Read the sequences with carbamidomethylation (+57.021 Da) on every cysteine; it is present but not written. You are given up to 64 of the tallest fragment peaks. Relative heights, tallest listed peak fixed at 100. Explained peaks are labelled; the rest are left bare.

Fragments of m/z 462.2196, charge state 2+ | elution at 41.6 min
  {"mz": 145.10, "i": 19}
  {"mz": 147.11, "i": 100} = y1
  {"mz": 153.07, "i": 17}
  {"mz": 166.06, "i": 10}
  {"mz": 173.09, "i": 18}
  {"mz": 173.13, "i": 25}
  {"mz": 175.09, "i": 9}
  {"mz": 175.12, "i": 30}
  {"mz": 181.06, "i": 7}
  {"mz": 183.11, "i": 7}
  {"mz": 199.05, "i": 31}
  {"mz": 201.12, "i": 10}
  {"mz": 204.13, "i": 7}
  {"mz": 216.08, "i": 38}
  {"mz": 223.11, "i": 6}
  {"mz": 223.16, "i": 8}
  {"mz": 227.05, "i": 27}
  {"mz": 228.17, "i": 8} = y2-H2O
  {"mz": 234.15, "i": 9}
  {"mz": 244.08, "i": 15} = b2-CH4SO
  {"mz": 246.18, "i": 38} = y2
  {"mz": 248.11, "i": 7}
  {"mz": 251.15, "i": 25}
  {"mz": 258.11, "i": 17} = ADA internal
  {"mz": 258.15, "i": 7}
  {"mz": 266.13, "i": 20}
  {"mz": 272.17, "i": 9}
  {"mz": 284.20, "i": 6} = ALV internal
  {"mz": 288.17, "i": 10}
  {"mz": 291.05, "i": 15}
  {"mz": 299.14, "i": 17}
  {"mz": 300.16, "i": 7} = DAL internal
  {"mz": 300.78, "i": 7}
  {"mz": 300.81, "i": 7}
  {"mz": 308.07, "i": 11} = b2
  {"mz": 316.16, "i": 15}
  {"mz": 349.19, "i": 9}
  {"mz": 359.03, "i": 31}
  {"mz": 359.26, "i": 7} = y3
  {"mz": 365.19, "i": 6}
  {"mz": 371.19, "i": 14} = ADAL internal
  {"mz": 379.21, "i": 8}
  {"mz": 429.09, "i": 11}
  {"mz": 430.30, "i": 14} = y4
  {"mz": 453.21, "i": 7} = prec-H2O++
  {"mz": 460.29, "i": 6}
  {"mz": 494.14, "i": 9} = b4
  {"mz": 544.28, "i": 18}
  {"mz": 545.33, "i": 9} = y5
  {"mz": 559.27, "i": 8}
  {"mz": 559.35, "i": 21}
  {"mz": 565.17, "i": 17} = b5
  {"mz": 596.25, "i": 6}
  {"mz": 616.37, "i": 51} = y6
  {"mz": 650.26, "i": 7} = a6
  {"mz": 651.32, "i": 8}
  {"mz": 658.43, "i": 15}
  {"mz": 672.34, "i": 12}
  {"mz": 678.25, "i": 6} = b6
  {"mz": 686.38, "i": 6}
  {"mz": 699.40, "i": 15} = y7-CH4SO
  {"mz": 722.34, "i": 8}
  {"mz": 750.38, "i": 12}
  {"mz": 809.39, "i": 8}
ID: CM[Oxidation]ADALVK
Posterior probability: 99%
Could also be: none close
Chemical formula: C37H66N10O13S2
Calculated mass: 922.4252 Da
Precursor error: -0.6 ppm
Explained intensity: 37%
Species: Rattus norvegicus
Order not shown by the fragments: C1-M2

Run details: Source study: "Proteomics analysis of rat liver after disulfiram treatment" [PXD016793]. The sample was sourced from Rattus norvegicus. Experimental condition: strain: Sprague-Dawley; material: liver; treatment: none (standard diet alone); dose: 0 mg/kg body weight; medium: standard diet; time: 12 weeks. Protease for the digest: trypsin. MS/MS on Q Exactive, fragmentation by HCD.